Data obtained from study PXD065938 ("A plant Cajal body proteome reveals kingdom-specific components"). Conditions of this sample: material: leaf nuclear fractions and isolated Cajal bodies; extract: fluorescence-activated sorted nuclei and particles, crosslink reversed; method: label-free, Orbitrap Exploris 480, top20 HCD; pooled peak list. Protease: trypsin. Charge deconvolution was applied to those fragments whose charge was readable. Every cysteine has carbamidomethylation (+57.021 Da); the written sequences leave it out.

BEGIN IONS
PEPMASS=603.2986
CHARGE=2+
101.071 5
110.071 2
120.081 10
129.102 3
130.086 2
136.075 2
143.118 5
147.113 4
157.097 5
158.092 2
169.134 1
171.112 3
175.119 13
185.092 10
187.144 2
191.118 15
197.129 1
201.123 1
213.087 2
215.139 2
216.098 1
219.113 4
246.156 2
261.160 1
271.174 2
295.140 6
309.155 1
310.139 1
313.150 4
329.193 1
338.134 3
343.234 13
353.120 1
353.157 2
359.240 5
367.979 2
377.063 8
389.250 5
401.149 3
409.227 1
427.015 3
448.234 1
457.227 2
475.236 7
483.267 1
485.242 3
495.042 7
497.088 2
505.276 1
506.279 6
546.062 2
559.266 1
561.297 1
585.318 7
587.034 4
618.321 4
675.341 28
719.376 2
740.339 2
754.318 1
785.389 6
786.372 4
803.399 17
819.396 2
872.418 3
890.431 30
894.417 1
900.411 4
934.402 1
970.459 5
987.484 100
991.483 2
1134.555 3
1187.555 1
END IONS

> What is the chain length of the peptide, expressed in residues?
Number of residues: 12.

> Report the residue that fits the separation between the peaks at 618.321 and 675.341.
That is a gap of 57.020, so it matches glycine (G) (residue mass 57.021).

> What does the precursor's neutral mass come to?
Take the m/z, subtract 1.00728, multiply what remains by 2, and you get 1204.583 Da.

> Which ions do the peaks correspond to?
y1 +R: 175.119
y2 +A: 246.156
y3 +I: 359.240
y5 +SD: 561.297
y6 +G: 618.321
y7 +G: 675.341
y8 +Q: 803.399
y9 +S: 890.431
y10 +P: 987.484
y11 +F: 1134.555
b2 +AF: 219.113
y1-NH3: 158.092
y8-H2O: 785.389
y8-NH3: 786.372
y9-H2O: 872.418
y10-NH3: 970.459
y10-H2O^2: 485.242
y11-NH3^2: 559.266
a2: 191.118
internal-PS-CO: 157.097
internal-PS: 185.092
internal-SQ: 216.098
internal-PSQ-H2O: 295.140
internal-PSQ: 313.150
imm(Q): 101.071
imm(F): 120.081

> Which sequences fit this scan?
#1 AFPSQGGSDIAR, 99%